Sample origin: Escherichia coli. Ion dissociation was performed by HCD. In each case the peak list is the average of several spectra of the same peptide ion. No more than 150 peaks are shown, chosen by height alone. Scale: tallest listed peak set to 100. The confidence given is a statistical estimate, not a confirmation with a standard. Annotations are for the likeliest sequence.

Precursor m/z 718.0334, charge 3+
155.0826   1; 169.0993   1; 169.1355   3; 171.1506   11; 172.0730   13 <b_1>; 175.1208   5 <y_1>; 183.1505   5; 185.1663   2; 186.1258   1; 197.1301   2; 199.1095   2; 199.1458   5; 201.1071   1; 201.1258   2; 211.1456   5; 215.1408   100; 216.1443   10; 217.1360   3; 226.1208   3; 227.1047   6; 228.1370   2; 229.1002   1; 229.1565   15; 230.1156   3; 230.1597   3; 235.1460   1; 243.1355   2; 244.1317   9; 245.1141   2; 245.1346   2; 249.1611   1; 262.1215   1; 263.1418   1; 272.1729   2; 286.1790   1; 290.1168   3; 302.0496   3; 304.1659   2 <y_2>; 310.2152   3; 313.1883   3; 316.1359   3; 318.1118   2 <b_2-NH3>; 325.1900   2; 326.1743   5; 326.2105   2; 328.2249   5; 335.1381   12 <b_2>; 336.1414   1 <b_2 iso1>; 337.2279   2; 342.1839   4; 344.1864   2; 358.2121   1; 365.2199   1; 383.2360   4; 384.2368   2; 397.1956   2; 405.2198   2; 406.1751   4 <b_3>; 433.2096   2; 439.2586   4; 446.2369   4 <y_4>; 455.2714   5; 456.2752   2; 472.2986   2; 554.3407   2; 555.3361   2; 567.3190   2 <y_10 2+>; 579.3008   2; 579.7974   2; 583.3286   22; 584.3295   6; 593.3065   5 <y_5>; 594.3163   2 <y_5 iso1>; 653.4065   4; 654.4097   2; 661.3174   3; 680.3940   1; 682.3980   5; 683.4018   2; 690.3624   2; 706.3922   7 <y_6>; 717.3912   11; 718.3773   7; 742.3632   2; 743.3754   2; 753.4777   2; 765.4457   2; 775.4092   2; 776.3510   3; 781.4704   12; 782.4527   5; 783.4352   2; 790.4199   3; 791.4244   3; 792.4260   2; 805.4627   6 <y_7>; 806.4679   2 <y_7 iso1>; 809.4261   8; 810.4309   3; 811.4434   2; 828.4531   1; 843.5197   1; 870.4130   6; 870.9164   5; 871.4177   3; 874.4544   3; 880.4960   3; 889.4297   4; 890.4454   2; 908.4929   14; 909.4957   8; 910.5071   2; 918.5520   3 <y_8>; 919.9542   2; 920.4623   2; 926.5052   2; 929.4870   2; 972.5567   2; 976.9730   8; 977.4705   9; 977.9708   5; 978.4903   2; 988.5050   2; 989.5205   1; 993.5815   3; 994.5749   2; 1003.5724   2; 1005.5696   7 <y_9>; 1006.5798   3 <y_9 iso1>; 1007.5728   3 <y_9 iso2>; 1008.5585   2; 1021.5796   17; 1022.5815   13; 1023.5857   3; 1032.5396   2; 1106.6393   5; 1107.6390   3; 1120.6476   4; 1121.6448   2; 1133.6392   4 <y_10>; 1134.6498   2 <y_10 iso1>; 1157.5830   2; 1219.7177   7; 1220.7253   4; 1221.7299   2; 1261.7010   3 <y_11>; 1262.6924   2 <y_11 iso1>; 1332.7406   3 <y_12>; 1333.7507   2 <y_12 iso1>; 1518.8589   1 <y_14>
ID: [Carbamyl]-QYAPMSVAQQSLVLFAAER
Match confidence: firm, 99%
Modified residues: carbamylation on the N-terminus
Elemental formula: C95H150N26O29S
Share of listed intensity explained: 15%
Organism: Escherichia coli
Stretches of unproven order: P4-M5, S6-V7